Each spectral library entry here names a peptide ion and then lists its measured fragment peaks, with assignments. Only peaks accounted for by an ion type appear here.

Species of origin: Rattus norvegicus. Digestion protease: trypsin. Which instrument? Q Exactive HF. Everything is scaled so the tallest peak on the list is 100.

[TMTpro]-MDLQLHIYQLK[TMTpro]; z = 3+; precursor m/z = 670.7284
110.071 100 imm H
136.076 6 imm Y
223.155 9 int(LH-CO)
251.150 7 int(LH)
292.130 2 int(YQ)
305.215 8 whole tag
364.234 2 int(LHI)
436.255 4 b1
451.320 33 y1
551.282 24 b2
564.404 24 y2
664.366 23 b3
674.453 2 y3-H2O
675.436 6 y3-NH3
692.463 16 y3
764.431 6 a4
792.425 79 b4
855.526 48 y4
877.515 7 a5
905.509 86 b5
968.611 17 y5
1014.573 18 a6
1042.568 40 b6
1105.671 9 y6
1127.658 5 a7
1155.653 13 b7
1318.716 7 b8
1446.775 12 b9
1542.826 2 b10-NH3
P(correct): 99%